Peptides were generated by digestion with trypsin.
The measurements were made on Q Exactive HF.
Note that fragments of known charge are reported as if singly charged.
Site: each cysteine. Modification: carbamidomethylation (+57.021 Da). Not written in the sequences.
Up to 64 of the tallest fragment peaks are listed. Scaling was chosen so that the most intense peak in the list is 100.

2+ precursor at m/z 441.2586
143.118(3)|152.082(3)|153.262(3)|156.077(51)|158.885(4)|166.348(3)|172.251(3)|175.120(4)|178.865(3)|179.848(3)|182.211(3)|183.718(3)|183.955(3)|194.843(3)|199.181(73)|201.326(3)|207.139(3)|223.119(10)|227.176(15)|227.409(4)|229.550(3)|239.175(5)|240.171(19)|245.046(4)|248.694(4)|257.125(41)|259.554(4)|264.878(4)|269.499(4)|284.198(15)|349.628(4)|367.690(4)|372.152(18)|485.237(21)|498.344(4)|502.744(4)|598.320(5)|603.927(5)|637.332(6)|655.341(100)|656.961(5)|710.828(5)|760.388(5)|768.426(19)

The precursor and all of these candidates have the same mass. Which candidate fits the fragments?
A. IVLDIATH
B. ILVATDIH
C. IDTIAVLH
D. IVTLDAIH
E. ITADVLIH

ILVATDIH, option B. Totals of matched b and y ions: 3 for A, 5 for B, 2 for C, 2 for D and 2 for E.

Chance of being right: 90%
Matched peaks: 156.077 is y1, 485.237 is y4, 655.341 is y6, 768.426 is y7, 227.176 is b2, 637.332 is y6-H2O, 199.181 is a2, 284.198 is LVA internal